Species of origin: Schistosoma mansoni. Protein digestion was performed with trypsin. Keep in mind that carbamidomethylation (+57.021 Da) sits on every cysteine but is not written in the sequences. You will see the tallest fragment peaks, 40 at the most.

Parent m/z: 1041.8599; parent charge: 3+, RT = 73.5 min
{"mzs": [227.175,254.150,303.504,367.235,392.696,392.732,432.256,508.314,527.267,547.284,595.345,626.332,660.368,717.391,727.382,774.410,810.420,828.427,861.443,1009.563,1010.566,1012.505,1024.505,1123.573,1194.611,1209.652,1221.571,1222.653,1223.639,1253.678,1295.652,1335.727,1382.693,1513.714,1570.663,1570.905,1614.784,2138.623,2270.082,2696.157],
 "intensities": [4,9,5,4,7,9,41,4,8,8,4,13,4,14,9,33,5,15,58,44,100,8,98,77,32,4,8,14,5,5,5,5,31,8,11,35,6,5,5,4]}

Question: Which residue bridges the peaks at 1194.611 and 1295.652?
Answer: The step is 101.041; threonine (T) has residue mass 101.048 and matches it.

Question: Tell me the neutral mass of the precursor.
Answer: 3122.558 Da. Working: subtract the proton mass 1.00728 from the m/z, then multiply by 3.

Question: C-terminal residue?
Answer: R (arginine).

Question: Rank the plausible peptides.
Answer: {"GPVLCVTTPSPLLSSTMSTAVYSGGLDGTVR": "very high"}

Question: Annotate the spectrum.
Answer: {"227.175": "int. LL", "254.150": "b3", "367.235": "b4", "432.256": "y4", "508.314": "int. PSPLL", "527.267": "b5", "547.284": "y5", "595.345": "int. PSPLLS", "626.332": "b6", "660.368": "y6", "717.391": "y7", "727.382": "b7", "774.410": "y8", "810.420": "b8-H2O", "828.427": "b8", "861.443": "y9", "1012.505": "b10", "1024.505": "y10", "1123.573": "y11", "1194.611": "y12", "1222.653": "b12", "1295.652": "y13", "1335.727": "b13", "1382.693": "y14", "1614.784": "y16"}

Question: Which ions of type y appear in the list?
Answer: y4, y5, y6, y7, y8, y9, y10, y11, y12, y13, y14 and y16.